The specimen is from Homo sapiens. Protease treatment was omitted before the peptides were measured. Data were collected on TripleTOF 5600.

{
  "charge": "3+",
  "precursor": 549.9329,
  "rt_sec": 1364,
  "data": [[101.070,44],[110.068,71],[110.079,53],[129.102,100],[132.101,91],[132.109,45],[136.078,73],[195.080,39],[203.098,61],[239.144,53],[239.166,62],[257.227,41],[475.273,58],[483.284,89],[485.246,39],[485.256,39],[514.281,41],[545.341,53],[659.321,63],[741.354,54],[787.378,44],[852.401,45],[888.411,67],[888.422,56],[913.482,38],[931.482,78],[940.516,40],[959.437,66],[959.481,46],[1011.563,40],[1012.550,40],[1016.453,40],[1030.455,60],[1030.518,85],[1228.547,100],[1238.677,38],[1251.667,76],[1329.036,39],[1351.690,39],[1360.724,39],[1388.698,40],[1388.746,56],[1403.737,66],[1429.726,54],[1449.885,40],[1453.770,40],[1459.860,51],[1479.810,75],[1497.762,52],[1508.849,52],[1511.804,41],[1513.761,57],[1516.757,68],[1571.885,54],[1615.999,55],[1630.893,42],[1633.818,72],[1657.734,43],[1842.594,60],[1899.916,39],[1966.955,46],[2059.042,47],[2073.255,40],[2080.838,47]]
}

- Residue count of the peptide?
  The peptide has 15 residues.

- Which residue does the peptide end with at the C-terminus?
  L/I = leucine or isoleucine.

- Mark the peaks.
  {"imm. Q": 101.070, "y1": 132.101, "y5-H2O": 485.256, "b4": 514.281, "b12 2+": 659.321, "b6": 787.378, "b7": 888.422, "a8": 931.482, "b8": 959.437, "y10-NH3": 1030.455, "b9": 1030.518, "b11-H2O": 1228.547, "b13": 1388.698, "y13": 1403.737, "b14": 1516.757}

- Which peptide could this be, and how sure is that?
  EDLRSWTAADTAAQI
Chance of being right: 0.99
Other possibilities: none

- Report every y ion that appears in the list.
  y1 and y13.